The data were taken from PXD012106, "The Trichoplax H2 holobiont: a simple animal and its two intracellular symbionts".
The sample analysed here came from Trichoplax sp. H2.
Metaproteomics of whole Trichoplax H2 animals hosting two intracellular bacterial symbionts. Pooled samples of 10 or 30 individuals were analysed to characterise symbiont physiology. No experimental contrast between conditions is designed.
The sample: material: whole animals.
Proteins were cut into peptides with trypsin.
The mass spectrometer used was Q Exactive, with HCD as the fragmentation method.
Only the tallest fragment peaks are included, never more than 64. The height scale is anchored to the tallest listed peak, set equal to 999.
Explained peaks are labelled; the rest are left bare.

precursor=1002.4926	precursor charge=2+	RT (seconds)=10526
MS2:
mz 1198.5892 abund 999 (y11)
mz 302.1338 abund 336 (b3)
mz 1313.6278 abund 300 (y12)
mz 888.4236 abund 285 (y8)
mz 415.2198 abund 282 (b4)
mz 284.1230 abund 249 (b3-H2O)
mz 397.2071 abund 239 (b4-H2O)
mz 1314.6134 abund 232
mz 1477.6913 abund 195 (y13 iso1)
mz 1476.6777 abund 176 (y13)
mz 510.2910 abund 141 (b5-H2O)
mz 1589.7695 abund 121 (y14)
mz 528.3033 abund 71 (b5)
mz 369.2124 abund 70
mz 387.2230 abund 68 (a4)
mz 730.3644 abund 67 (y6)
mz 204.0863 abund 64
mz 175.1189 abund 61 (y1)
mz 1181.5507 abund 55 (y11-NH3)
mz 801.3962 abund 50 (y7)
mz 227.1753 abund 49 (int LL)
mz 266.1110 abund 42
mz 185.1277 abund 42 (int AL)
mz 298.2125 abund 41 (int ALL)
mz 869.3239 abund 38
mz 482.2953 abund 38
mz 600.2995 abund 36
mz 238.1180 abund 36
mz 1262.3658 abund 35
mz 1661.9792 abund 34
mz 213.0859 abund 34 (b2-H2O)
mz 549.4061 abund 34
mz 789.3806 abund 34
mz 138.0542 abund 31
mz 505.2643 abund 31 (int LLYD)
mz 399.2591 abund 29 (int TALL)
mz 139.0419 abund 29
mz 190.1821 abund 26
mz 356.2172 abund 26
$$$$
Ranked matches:
1) ETALLYDPNVSAANNQQR: high
Modified residues: none
Formula: C84H134N26O31
Explained intensity: 83%
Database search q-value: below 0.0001
Measured neutral mass: 2002.971 Da